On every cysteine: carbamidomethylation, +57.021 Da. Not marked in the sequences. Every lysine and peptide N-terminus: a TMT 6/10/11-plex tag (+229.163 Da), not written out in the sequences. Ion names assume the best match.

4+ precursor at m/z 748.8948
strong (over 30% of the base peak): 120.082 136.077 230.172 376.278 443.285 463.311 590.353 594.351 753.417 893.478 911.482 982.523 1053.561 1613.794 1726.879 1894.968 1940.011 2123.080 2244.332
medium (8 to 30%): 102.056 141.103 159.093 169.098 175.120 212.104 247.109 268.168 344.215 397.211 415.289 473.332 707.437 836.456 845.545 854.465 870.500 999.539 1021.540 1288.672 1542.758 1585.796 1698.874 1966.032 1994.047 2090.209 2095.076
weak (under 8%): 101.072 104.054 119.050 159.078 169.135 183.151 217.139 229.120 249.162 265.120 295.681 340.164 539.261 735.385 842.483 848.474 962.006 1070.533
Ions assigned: no assignments
Possible peptides: no confident match
Measured neutral mass: 2991.550 Da

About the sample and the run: Sample organism: Cupriavidus necator H16. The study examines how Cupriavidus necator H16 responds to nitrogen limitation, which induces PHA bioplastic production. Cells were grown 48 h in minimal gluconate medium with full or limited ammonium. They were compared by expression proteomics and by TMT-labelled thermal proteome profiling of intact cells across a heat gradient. Recorded for this sample: strain: H16; material: cells. Proteolysis was carried out with trypsin. MS used: Q Exactive. The software merged each recognised isotope cluster into one peak at charge 1.